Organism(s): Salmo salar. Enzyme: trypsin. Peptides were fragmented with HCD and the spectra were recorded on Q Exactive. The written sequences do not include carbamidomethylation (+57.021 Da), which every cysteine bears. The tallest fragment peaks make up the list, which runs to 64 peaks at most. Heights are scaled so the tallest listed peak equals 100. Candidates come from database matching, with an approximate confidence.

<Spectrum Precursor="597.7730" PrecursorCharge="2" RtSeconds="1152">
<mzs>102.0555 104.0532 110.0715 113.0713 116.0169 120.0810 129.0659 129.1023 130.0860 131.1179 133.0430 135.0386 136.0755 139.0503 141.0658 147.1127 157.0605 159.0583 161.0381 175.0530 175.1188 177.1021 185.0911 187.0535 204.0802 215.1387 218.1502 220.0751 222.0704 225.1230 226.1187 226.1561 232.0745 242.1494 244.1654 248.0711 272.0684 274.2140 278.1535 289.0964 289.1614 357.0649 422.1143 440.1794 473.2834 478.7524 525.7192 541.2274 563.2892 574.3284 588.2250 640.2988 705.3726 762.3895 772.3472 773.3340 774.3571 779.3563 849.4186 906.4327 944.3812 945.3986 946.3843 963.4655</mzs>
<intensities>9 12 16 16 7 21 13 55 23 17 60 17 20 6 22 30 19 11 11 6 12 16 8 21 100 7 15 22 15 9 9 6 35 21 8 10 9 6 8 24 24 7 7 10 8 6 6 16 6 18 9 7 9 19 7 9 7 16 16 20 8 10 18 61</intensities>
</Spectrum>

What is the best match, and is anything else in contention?
CAGGSGMTALGGR [secure, 99%]

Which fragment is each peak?
175.1188 [y1], 289.1614 [y3], 473.2834 [y5], 574.3284 [y6], 705.3726 [y7], 762.3895 [y8], 849.4186 [y9], 906.4327 [y10], 963.4655 [y11], 232.0745 [b2], 289.0964 [b3], 945.3986 [b11-H2O], 133.0430 [a1], 204.0802 [a2], 242.1494 [ALG internal], 104.0532 [immonium M]